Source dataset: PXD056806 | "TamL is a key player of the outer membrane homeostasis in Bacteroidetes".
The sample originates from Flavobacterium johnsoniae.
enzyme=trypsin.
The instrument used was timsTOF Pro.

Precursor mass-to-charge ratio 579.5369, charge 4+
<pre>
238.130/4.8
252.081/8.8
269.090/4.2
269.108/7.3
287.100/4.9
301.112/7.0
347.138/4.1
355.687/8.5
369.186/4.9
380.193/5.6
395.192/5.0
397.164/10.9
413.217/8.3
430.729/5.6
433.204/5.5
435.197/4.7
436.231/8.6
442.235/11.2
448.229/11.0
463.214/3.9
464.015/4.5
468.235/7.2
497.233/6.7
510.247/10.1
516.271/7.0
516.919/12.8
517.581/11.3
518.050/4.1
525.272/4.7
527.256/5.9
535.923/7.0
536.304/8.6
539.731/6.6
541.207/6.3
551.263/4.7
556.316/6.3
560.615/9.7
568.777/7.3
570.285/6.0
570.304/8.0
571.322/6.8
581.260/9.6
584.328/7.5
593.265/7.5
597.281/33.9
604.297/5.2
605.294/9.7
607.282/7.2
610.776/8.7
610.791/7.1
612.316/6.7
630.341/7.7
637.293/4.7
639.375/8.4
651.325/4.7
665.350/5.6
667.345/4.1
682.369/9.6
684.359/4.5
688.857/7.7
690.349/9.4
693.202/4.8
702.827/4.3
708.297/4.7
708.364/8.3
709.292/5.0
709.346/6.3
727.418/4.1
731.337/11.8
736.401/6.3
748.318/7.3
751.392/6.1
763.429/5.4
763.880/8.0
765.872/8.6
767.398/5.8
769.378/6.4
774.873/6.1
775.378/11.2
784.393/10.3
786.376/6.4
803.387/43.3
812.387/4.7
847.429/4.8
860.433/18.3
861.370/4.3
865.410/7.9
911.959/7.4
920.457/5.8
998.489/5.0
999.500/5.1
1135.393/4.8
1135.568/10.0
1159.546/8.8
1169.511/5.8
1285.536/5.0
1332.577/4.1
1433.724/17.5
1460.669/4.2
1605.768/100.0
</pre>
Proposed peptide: MHGAVTLGDGGALHDVTNMYKK
Conf.: very high
Monoisotopic mass: 2314.1198 Da | Precursor mass error: -0.6 ppm | Bonds covered: 11 of 21 | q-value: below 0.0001 | Species: Flavobacterium johnsoniae | Observed mass: 2314.118 Da | Residues whose order the peaks leave open: M1-H2, G3-A4, V5-T6, G11-L13, T17-K22
Peak labels: b2 = 269.108; internal-GDGG = 287.100; internal-DGGA = 301.112; internal-TNM = 347.138; b7++ = 355.687; b4 = 397.164; y7++ = 442.235; y14+++ = 516.919; y15+++ = 535.923; b6 = 597.281; y11-H2O++ = 651.325; y12++ = 688.857; y13-H2O++ = 708.364; y14-H2O++ = 765.872; b8 = 767.398; y14++ = 774.873; y14++ 13C = 775.378; y6 = 784.393; y15++ = 803.387; b18-NH3++ = 865.410; y8 = 998.489; y8 13C = 999.500; y9 = 1135.568; y13 = 1433.724; y15 = 1605.768